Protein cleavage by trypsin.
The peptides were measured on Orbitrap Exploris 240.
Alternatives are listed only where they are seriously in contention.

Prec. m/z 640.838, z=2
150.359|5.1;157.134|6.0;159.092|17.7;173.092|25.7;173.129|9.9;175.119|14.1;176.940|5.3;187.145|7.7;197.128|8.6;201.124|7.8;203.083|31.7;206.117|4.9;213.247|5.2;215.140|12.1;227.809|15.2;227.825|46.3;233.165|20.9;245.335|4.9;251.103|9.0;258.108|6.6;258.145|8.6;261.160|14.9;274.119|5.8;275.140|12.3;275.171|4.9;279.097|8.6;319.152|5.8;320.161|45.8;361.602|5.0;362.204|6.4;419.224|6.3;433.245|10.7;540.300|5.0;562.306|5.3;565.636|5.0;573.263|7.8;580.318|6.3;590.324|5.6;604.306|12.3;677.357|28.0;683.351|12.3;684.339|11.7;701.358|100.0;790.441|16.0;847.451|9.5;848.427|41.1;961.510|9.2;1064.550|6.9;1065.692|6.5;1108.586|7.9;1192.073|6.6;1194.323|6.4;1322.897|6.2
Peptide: TAFLFPGQGSQK
Estimated confidence: 0.99
Mods: none | Formula: C59H89N15O17 | Share of listed intensity explained: 47% | Backbone bonds with an ion: 8 of 11 | Precursor neutral mass: 1279.661 Da | Stretches of unproven order: T1-A2, G7-Q8, Q11-K12
Fragment annotation:
150.359|5.1 none;157.134|6.0 none;159.092|17.7 none;173.092|25.7 b2;173.129|9.9 none;175.119|14.1 none;176.940|5.3 none;187.145|7.7 none;197.128|8.6 none;201.124|7.8 none;203.083|31.7 none;206.117|4.9 none;213.247|5.2 none;215.140|12.1 none;227.809|15.2 none;227.825|46.3 none;233.165|20.9 int FL-CO;245.335|4.9 none;251.103|9.0 none;258.108|6.6 none;258.145|8.6 y2-NH3;261.160|14.9 int FL;274.119|5.8 none;275.140|12.3 none;275.171|4.9 y2;279.097|8.6 none;319.152|5.8 none;320.161|45.8 b3;361.602|5.0 none;362.204|6.4 y3;419.224|6.3 y4;433.245|10.7 b4;540.300|5.0 none;562.306|5.3 b5-H2O;565.636|5.0 none;573.263|7.8 none;580.318|6.3 b5;590.324|5.6 none;604.306|12.3 y6;677.357|28.0 none;683.351|12.3 y7-H2O;684.339|11.7 none;701.358|100.0 y7;790.441|16.0 none;847.451|9.5 none;848.427|41.1 y8;961.510|9.2 y9;1064.550|6.9 none;1065.692|6.5 none;1108.586|7.9 y10;1192.073|6.6 none;1194.323|6.4 none;1322.897|6.2 none